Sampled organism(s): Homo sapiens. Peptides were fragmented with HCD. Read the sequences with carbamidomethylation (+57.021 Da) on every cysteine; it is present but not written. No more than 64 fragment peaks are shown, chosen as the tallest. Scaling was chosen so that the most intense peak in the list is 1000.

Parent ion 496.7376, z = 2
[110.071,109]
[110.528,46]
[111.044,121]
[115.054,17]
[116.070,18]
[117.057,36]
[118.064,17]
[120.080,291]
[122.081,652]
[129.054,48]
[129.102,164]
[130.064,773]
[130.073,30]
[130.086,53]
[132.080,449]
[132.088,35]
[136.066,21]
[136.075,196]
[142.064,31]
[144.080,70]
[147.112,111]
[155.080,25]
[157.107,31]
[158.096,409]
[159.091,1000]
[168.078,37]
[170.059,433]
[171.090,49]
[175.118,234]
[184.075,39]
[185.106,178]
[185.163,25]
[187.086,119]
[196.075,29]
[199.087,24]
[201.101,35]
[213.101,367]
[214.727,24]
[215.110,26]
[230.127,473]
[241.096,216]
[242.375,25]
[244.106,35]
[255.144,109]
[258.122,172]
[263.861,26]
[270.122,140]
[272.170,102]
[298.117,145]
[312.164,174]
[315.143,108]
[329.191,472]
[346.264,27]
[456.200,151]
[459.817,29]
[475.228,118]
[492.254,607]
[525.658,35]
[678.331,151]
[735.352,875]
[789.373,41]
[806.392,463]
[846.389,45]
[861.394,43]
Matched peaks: y1 (175.118), y2 (272.170), y3 (329.191), y4 (492.254), y5 (678.331), y6 (735.352), y7 (806.392), b2 (258.122), b3 (315.143), y1-H2O (157.107), y2-NH3 (255.144), y3-NH3 (312.164), y4-NH3 (475.228), a2 (230.127), internal GP (155.080), internal GW (244.106), Y immonium (136.075), W immonium (159.091)
Interpretation: WAGWYGPR
Probability correct: 0.99
PTMs: none | Theoretical neutral mass: 991.4664 Da | Precursor error: -5.8 ppm | Matched intensity: 48% | Bond coverage: 7 of 7 | Stretches of unproven order: none